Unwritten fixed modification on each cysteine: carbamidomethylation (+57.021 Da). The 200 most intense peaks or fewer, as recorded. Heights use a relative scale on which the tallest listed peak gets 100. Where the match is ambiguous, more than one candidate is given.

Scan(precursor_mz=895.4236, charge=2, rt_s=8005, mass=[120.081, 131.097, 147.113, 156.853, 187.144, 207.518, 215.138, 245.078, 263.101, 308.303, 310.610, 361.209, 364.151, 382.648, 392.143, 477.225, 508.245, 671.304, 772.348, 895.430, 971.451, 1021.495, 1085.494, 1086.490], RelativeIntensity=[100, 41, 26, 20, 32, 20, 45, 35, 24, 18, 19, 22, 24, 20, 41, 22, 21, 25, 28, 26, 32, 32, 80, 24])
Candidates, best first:
  LTFDEVNAQTYM(+15.99)DVK: confident, 99%
Modified residues: oxidation on M12 | Chemical formula: C78H120N18O28S | Precursor error: +4.8 ppm | Explained intensity: 79% | Protein: 33 kDa subunit of oxygen evolving system of photosystem II (LOC112280608, A9RS28) | Residues: 87-101 | Precursor neutral mass: 1788.833 Da | Stretches of unproven order: L1-T2, F3-D4, E5-V6, A8-Q9, D13-V14
Annotation: 120.081 [imm. F], 1085.494 [y9], 215.138 [b2], 392.143 [internal FDE], 245.078 [internal DE], 971.451 [y8], 1021.495 [y9-CH4SO], 187.144 [a2], 772.348 [y6], 147.113 [y1], 671.304 [y5], 1086.490 [y9 iso1], 364.151 [internal TFD], 263.101 [internal FD], 477.225 [b4], 361.209 [y3], 508.245 [y4]

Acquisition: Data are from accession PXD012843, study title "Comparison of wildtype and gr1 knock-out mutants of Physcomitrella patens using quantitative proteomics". Species of origin: Physcomitrium patens. The sample: material: protonema; treatment: low light; mixed genotypes: wild type background (plastid roGFP2 sensor line) and gr1 knockout. The protease used was trypsin. Measured on Q Exactive (HCD).